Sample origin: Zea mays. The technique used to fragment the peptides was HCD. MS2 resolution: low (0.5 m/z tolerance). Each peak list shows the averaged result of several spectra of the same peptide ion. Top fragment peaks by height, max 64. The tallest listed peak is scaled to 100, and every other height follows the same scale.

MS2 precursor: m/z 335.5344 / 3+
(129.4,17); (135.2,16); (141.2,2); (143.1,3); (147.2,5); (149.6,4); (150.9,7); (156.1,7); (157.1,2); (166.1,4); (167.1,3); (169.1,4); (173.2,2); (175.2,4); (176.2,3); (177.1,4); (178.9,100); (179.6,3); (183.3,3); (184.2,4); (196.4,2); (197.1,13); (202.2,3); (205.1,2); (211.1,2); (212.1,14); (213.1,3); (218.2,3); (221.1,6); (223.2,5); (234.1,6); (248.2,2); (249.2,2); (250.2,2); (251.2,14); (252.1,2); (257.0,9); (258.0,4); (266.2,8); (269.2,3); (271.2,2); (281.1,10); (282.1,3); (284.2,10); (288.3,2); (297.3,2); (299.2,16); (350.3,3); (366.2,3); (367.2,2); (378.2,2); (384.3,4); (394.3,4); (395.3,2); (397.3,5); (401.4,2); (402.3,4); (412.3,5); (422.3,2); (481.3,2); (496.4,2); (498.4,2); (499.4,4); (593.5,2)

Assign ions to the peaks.
147.2 [y1 +K]; 284.2 [y2 +H]; 496.4 [y4 +VL]; 593.5 [y5 +P]; 212.1 [b2 +PN]; 299.2 [b3 +S]; 412.3 [b4 +L]; 266.2 [y2-H2O]; 281.1 [b3-H2O]; 184.2 [a2]; 271.2 [a3]

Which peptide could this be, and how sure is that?
PNSLPVLHK - 0.99

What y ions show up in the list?
y1, y2, y4 and y5.

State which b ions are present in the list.
b2, b3 and b4.

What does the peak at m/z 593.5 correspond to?
m/z 593.5 is identified as y5, representing the last 5 residues (PVLHK), charge 1+.